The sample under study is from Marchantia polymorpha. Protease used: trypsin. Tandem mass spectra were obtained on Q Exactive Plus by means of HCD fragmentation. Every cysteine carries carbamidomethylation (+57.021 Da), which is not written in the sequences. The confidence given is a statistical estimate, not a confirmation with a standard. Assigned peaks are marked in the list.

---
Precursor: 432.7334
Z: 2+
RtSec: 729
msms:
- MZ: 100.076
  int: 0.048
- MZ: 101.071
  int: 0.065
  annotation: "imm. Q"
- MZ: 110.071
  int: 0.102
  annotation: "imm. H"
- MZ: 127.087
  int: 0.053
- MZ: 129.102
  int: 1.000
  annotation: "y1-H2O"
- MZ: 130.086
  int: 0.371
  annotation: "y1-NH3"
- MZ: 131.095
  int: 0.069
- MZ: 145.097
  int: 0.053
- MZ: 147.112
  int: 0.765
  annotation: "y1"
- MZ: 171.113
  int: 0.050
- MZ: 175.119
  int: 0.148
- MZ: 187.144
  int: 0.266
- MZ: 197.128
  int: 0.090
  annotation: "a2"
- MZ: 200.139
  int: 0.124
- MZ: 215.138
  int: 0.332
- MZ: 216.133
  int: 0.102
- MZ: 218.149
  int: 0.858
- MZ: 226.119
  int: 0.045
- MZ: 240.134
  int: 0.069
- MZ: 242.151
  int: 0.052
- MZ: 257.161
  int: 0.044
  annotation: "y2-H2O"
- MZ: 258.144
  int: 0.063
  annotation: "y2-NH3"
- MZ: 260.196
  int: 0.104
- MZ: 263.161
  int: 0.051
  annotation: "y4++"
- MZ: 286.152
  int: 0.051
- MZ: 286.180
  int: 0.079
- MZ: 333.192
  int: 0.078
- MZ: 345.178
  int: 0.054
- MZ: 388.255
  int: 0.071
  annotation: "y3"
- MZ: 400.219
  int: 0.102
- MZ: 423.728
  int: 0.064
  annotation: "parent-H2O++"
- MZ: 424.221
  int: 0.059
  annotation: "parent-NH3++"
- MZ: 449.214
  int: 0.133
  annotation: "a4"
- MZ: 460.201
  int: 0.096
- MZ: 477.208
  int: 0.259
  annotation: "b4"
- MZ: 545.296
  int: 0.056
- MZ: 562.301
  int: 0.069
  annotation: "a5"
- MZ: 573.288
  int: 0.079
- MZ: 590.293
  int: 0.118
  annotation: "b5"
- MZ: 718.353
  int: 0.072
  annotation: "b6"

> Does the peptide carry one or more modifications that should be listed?
Yes, it bears cyclisation to pyroglutamate on the N-terminus.

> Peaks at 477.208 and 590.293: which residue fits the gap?
The gap equals 113.085 and corresponds to leucine or isoleucine (L/I), which has a residue mass of 113.084.

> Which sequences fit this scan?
{"(-17.03)-QLDHLQK": "98%"}

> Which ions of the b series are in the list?
b4, b5 and b6.